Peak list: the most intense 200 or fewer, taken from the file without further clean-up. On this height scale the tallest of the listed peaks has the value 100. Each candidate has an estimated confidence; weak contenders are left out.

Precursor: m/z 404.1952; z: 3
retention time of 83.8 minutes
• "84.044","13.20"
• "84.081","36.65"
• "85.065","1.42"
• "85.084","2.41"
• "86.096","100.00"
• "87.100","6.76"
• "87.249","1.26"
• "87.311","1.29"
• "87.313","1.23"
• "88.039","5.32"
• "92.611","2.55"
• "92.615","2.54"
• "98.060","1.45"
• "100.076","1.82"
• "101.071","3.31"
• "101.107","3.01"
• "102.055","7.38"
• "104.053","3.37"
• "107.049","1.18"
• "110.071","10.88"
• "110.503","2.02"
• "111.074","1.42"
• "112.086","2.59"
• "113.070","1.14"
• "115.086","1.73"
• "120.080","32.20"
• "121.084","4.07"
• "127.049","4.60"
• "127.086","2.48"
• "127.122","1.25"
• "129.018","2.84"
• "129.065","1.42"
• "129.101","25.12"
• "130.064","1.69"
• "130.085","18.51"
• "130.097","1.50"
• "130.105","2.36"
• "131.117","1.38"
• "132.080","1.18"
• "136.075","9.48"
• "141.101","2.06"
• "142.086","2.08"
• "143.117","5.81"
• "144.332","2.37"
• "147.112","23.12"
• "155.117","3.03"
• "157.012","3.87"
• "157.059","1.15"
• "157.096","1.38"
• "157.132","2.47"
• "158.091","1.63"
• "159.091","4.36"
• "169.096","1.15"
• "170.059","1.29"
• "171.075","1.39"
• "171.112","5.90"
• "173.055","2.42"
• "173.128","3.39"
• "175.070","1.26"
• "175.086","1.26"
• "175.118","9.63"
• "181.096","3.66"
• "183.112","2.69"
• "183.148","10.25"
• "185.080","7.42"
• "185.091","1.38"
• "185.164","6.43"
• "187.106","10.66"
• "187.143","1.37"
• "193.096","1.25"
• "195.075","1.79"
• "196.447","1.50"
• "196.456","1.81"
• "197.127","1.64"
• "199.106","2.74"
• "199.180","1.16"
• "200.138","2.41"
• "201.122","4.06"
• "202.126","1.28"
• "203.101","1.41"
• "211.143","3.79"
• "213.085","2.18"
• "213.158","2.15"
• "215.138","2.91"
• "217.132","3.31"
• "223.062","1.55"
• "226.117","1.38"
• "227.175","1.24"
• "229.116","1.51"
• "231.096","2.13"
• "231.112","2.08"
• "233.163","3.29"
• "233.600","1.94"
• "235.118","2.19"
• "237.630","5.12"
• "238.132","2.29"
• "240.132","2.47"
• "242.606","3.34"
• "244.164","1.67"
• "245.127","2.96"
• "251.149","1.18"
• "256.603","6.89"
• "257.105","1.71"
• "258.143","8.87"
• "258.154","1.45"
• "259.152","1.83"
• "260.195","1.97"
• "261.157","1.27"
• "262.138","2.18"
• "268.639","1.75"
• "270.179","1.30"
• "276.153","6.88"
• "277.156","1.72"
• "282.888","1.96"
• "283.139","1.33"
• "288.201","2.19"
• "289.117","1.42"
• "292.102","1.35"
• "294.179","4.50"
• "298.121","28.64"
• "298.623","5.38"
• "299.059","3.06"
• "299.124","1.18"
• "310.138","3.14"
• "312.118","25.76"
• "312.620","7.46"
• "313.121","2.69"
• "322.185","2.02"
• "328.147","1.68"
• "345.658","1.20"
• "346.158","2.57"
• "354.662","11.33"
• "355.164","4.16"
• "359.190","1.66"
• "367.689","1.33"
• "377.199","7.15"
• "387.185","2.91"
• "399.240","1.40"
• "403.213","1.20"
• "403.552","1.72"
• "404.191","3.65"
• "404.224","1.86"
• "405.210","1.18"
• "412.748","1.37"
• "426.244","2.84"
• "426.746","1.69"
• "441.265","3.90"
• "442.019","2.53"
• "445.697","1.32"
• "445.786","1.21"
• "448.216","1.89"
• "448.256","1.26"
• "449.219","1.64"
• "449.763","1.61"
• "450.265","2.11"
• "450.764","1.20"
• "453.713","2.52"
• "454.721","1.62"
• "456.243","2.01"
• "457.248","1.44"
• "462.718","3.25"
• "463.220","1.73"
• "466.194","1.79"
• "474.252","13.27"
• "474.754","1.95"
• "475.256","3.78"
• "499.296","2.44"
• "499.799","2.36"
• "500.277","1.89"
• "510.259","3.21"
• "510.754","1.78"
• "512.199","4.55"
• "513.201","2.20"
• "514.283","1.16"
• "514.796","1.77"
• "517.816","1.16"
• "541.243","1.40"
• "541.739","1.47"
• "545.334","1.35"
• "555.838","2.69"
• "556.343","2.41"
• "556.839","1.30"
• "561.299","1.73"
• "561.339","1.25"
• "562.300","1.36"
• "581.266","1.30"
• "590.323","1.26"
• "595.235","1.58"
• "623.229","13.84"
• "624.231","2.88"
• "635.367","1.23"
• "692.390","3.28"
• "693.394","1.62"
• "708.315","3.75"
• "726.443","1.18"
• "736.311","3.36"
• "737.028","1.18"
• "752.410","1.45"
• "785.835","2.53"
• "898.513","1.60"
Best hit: KLTC(+57.02)LEC(+57.02)MR [40%]
What each peak is: 84.044 = immonium E-H2O | 84.081 = immonium K-NH3 | 85.084 = immonium K-NH3 iso1 | 86.096 = immonium L/I | 87.100 = immonium L/I iso1 | 101.107 = a(1) | 102.055 = immonium E | 104.053 = immonium M | 112.086 = immonium R-NH3 | 158.091 = y(1)-NH3 | 175.118 = y(1) | 233.600 = y(3)++ | 289.117 = y(4)-H2O++ | 298.121 = y(4)++ | 298.623 = y(4)++ iso1 | 299.124 = y(4)++ iso2 | 345.658 = y(5)-H2O++ | 354.662 = y(5)++ | 355.164 = y(5)++ iso1 | 466.194 = y(3) | 541.739 = y(8)++ | 595.235 = y(4) | 708.315 = y(5)

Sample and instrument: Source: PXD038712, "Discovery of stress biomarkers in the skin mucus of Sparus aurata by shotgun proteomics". The sample analysed here came from Sparus aurata. Recorded for this sample: material: skin mucus; treatment: repeated net-handling. The sample was digested using trypsin. The mass spectrometer was Q Exactive.